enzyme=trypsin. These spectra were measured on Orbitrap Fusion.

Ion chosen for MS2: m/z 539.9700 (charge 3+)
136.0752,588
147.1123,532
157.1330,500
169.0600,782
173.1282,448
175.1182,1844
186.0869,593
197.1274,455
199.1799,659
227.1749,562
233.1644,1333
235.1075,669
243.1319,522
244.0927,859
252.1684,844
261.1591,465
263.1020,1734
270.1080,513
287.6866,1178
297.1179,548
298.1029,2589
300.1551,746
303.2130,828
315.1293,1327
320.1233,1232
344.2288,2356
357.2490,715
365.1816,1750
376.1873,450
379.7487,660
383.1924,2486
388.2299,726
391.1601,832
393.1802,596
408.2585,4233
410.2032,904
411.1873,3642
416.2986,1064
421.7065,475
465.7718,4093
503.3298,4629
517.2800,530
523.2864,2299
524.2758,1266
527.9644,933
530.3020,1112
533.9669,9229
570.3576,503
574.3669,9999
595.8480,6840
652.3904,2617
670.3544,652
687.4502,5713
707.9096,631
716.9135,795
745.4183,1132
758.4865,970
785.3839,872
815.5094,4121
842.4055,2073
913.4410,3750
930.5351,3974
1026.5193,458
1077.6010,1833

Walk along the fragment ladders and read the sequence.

Precursor m/z 539.9700, charge 3+, neutral mass 1616.888 Da.

y-ion ladder, read starting at the C-terminus, from H2O plus a proton (19.018):
y1 175.1182: +156.1004 = R
y2 303.2130: +128.0948 = K
y3 416.2986: +113.0856 = L/I
y4 503.3298: +87.0312 = S
y5 574.3669: +71.0371 = A
y6 687.4502: +113.0833 = L/I
y7 758.4865: +71.0363 = A
y8 815.5094: +57.0229 = G
y9 930.5351: +115.0257 = D
y10 1077.6010: +147.0659 = F
The whole peptide (MH+) lies 540.29 above the last y ion, matching residues not identified by this step

b ions, from the N-terminus, starting at a proton (1.007):
b2 186.0869: +185.0796 = tentatively A + N, or G + Q, order unknown
b3 315.1293: +129.0424 = E

Joining the ladders at b 315.1293 and y 1077.6010: 226.17 = possibly L/I + L/I

Together the steps give <gap 185.0796>E<gap 226.17>FDGALASLKR, with each open stretch written as its mass. Any L could be I.

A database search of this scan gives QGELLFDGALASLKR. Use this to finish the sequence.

QG weighs 185.080, for the gap of 185.0796.
LL weighs 226.168, for the gap of 226.17.
Total: 1616.889 Da calculated, 1616.888 Da from the precursor.

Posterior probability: 99%
What each peak is:
175.1182	y1
303.2130	y2
416.2986	y3
503.3298	y4
252.1684	y4 2+
574.3669	y5
287.6866	y5 2+
687.4502	y6
344.2288	y6 2+
758.4865	y7
379.7487	y7 2+
815.5094	y8
408.2585	y8 2+
930.5351	y9
465.7718	y9 2+
1077.6010	y10
595.8480	y11 2+
652.3904	y12 2+
716.9135	y13 2+
745.4183	y14 2+
186.0869	b2
315.1293	b3
530.3020	y10-H2O 2+
707.9096	y13-H2O 2+
169.0600	b2-NH3
297.1179	b3-H2O
298.1029	b3-NH3
410.2032	b4-H2O
411.1873	b4-NH3
523.2864	b5-H2O
524.2758	b5-NH3
670.3544	b6-H2O
785.3839	b7-H2O
842.4055	b8-H2O
913.4410	b9-H2O
1026.5193	b10-H2O
533.9669	p-H2O 3+
199.1799	LL-CO internal
227.1749	LL internal
233.1644	LF-CO internal
235.1075	FD-CO internal
243.1319	EL internal
244.0927	DGA internal
261.1591	LF internal
263.1020	FD internal
300.1551	GEL internal
320.1233	FDG internal
376.1873	LFD internal
391.1601	FDGA internal